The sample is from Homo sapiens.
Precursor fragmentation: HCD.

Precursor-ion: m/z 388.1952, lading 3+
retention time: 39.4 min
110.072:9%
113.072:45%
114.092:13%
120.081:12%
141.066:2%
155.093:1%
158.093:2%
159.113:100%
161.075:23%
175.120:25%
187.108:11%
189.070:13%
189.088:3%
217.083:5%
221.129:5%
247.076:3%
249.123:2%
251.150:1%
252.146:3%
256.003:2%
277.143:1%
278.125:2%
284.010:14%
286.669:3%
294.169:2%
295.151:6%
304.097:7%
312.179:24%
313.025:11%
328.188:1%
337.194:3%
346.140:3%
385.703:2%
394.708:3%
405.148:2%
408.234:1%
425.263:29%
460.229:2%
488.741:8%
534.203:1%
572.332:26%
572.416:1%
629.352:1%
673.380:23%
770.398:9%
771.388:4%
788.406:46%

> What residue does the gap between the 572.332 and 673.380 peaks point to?
The gap amounts to 101.048; the matching residue is threonine (T) at residue mass 101.048.

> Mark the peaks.
110.07,Imm-H
120.08,Imm-F
158.09,y1-NH3
159.11,a2
161.08,int. GM-CO
175.12,y1
187.11,b2
189.07,int. GM
189.09,int. DT-CO
217.08,int. DT
221.13,int. TF-CO
247.08,int. MD
249.12,int. TF
251.15,int. IH
286.67,y4++
294.17,y2-H2O
295.15,y2-NH3
304.10,int. GMD
312.18,y2
328.19,y5-H2O++
337.19,y5++
385.70,y6-H2O++
394.71,y6++
405.15,int. GMDT
408.23,y3-NH3
425.26,y3
460.23,y7++
488.74,y8++
572.33,y4
673.38,y5
770.40,y6-H2O
771.39,y6-NH3
788.41,y6

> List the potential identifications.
{"SVGMDTFIHR": "99%"}

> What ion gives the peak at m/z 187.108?
m/z 187.108 is due to b2, that is, the first 2 residues (SV), charge 1+.

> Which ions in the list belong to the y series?
y1, y2, y3, y4, y5, y6, y7 and y8.

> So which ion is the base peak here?
The identity of the m/z 159.113 peak is a2: the first 2 residues (SV), charge 1+, minus CO.